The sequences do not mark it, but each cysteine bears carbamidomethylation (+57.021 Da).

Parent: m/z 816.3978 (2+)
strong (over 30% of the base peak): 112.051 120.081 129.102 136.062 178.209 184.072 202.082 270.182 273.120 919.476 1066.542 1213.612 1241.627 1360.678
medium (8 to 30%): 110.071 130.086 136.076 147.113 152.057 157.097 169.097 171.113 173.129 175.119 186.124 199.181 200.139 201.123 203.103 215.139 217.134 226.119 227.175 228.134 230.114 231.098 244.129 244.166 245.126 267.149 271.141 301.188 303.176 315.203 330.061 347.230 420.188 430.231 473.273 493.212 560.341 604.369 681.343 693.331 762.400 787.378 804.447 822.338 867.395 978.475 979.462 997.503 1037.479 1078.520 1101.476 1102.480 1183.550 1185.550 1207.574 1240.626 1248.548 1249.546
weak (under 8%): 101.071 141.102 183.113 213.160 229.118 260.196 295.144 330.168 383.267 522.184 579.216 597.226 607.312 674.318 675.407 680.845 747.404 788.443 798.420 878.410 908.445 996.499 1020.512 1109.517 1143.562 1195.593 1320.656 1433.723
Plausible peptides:
- [Acetyl]-SAAFFFDEAKESLK (confidence 0.99)
Elemental formula: C76H110N16O24 | Bond coverage: 10 of 13
Identified fragments:
| m/z | ion |
|---|---|
| 147.11 | y1 |
| 260.20 | y2 |
| 347.23 | y3 |
| 604.37 | y5 |
| 675.41 | y6 |
| 804.45 | y7 |
| 919.48 | y8 |
| 1066.54 | y9 |
| 1213.61 | y10 |
| 607.31 | y10++ |
| 1360.68 | y11 |
| 680.85 | y11++ |
| 129.10 | y1-H2O |
| 130.09 | y1-NH3 |
| 1195.59 | y10-H2O |
| 244.13 | a3 |
| 330.17 | internal-ESL |
| 120.08 | immonium F |
| 681.34 | y11++ 13C |

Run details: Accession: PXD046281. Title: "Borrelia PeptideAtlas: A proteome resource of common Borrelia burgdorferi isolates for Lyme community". Sample origin: Borreliella burgdorferi. Sample conditions: run type: fraction series; strain: B31-5A4; extract: total proteome, high pH reversed-phase fractionation; fraction: fraction 1.